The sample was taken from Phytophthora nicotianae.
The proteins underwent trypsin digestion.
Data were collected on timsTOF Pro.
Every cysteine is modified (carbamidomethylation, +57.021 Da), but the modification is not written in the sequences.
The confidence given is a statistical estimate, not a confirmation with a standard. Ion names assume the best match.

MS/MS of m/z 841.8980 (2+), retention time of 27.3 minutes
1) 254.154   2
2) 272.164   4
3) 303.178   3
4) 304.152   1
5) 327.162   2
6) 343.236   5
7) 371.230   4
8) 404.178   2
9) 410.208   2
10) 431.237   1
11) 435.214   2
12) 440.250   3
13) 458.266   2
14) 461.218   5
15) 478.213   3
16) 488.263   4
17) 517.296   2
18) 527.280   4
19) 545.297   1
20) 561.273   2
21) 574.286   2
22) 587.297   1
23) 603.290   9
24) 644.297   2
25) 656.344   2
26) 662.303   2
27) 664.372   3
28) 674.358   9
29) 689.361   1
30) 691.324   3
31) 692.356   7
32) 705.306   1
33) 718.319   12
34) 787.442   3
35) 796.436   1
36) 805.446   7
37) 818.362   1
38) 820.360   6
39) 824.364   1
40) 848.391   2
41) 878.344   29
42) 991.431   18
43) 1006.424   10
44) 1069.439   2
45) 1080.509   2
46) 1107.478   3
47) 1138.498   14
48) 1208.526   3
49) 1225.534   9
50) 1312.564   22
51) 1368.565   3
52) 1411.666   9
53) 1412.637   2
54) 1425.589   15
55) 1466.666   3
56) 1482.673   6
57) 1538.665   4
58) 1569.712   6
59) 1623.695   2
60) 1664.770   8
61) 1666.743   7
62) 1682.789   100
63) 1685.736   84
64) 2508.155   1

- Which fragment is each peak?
  254.154 = b3-H2O | 272.164 = b3 | 303.178 = y2 | 343.236 = a4 | 371.230 = b4 | 431.237 = y3 | 440.250 = b5-H2O | 458.266 = b5 | 488.263 = y4 | 527.280 = b6-H2O | 545.297 = b6 | 603.290 = y5 | 664.372 = a7 | 674.358 = b7-H2O | 692.356 = b7 | 718.319 = y6 | 787.442 = b8-H2O | 805.446 = b8 | 878.344 = y7 | 991.431 = y8 | 1080.509 = b10 | 1138.498 = y9 | 1208.526 = y10-NH3 | 1225.534 = y10 | 1312.564 = y11 | 1482.673 = y13 | 1569.712 = y14 | 1682.789 = p

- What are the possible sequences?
  LSAVSSFICDN(+0.98)GQQR (firm)